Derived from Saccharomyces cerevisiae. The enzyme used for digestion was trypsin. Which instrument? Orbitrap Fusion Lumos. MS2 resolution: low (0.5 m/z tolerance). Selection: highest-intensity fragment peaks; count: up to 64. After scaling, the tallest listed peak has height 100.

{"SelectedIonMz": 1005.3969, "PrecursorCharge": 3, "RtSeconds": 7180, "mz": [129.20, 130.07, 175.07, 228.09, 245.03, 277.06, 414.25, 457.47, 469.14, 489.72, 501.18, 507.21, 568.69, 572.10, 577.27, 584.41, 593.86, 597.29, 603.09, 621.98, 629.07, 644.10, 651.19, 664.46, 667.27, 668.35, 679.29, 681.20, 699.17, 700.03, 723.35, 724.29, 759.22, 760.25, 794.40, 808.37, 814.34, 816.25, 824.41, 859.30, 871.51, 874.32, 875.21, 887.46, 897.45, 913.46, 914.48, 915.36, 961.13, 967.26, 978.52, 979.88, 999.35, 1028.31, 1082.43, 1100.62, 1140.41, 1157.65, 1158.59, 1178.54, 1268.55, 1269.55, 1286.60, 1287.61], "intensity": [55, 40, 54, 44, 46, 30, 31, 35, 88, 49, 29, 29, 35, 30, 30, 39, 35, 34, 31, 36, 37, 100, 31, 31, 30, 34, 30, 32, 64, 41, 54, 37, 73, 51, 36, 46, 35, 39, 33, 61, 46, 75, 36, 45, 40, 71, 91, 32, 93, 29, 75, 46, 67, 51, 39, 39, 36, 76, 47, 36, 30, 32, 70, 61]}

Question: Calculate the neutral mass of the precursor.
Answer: First m/z − 1.00728, then × 3: 3013.169 Da.

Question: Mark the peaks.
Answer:
  175.07 y1 +R
  469.14 y3 +FF
  584.41 y4 +D
  699.17 y5 +D
  814.34 y6 +D
  913.46 y7 +V
  1028.31 y8 +D
  1286.60 y10 +EE
  644.10 b5
  874.32 b7 +DD
  667.27 b11^2
  808.37 b13^2 +S(+79.97)D
  577.27 b14^3 +I
  501.18 a4 or b12^3
  759.22 b6 or b13-H3PO4^2
  999.35 precursor-H2O^3
  875.21 b7 13C
  1287.61 y10 13C

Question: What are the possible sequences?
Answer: WRGEDDDSKDES(+79.97)DIEEDVDDDFFR
Assignment confidence: 90%
Runners-up: WRGEDDDS(+79.97)KDESDIEEDVDDDFFR (10%)